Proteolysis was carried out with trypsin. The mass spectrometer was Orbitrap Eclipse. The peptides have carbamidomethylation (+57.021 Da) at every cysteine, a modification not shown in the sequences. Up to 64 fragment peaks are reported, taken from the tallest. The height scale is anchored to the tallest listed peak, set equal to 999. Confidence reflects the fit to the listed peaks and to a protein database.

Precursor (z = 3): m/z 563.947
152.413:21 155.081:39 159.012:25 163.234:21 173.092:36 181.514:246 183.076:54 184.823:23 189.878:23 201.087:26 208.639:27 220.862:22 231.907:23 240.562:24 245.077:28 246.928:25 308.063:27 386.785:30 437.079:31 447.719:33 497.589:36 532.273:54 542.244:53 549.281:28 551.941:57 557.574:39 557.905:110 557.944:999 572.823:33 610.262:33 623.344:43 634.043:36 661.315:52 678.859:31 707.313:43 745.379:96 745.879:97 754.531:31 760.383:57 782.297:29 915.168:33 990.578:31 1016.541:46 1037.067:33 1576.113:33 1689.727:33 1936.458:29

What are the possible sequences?
EADETKKQVEQQEK
Match probability: 0.99

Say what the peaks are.
173.092 a2; 183.076 b2-H2O; 201.087 b2; 245.077 internal DE; 532.273 y4; 557.944 p-H2O³⁺; 572.823 y9²⁺; 623.344 y10²⁺; 661.315 y5; 678.859 y11-H2O²⁺; 745.379 y12²⁺; 745.879 y12²⁺ isotope; 760.383 y6; 1016.541 y8